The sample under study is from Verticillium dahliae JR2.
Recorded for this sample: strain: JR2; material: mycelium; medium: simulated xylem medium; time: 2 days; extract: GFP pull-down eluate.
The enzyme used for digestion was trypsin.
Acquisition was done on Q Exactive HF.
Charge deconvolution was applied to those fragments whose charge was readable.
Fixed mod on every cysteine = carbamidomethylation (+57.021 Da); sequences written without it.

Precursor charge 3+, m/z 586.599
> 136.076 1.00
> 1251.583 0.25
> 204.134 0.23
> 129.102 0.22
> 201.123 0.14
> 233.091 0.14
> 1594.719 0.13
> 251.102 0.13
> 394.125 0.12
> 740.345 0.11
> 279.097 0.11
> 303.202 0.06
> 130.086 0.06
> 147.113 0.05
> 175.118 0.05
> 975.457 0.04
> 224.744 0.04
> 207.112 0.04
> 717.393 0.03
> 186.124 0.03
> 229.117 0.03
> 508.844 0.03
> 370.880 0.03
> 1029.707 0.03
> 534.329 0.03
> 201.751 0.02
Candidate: YDDLFEEEREEVGK
Confidence: 99%
PTMs: none; Intensity explained: 86%; From protein: Cytochrome b-c1 complex subunit 7 (BJF96_g2633, A0A2J8DCP9); Species: Verticillium dahliae; Neutral mass: 1756.775 Da
Peak labels:
136.076	imm(Y)
1251.583	y10
204.134	y2
129.102	y1-H2O
201.123	int. DL-CO
1594.719	y13
251.102	a2
394.125	b3
740.345	y12^2
279.097	b2
303.202	y3
130.086	y1-NH3
147.113	y1
717.393	y6
186.124	y2-H2O
229.117	int. DL